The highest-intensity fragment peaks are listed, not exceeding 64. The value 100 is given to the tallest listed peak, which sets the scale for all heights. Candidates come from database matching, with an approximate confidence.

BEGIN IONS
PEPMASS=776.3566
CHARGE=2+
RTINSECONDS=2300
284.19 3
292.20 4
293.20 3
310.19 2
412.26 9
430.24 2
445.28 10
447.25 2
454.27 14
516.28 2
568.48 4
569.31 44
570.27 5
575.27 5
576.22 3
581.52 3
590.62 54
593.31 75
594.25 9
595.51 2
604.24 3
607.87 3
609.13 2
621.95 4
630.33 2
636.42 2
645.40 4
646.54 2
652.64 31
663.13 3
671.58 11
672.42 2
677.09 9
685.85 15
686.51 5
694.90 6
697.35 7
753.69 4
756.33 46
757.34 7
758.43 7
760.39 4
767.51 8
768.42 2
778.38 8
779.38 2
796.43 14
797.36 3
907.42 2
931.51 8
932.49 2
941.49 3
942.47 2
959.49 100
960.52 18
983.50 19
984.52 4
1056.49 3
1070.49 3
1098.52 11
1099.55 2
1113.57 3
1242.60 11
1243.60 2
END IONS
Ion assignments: 310.19 (y2 +QY), 593.31 (y5 +PGE), 756.33 (y6 +Y), 983.50 (y8 +KV), 1098.52 (y9 +D), 454.27 (b4), 569.31 (b5 +D), 697.35 (b6 +K), 796.43 (b7 +V), 959.49 (b8 +Y), 1056.49 (b9 +P), 1113.57 (b10 +G), 1242.60 (b11 +E), 685.85 (b12++ +Q), 292.20 (y2-H2O), 575.27 (y5-H2O), 778.38 (b7-H2O), 941.49 (b8-H2O), 931.51 (a8), 767.51 (precursor-H2O++), 570.27 (b5 isotope), 594.25 (y5 isotope), 757.34 (y6 isotope), 797.36 (b7 isotope), 960.52 (b8 isotope), 984.52 (y8 isotope), 1099.55 (y9 isotope), 1243.60 (b11 isotope)
Rank 1: [-17.0265]-QRADDKVYPGEQY
How sure: very high, 99%
Modified residues: cyclisation to pyroglutamate on the N-terminus
Mass error: -1.0 ppm
Matched intensity: 68%
Backbone bonds with an ion: 9 of 12
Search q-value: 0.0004

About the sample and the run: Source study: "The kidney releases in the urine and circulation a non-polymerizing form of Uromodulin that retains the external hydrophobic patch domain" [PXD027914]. The sample under study is from Homo sapiens. Sample conditions: method: Orbitrap Fusion Lumos, chymotrypsin digest, CID. The proteins underwent chymotrypsin digestion. Ions fragmented via CID. Fragment m/z values are accurate only to about 0.5.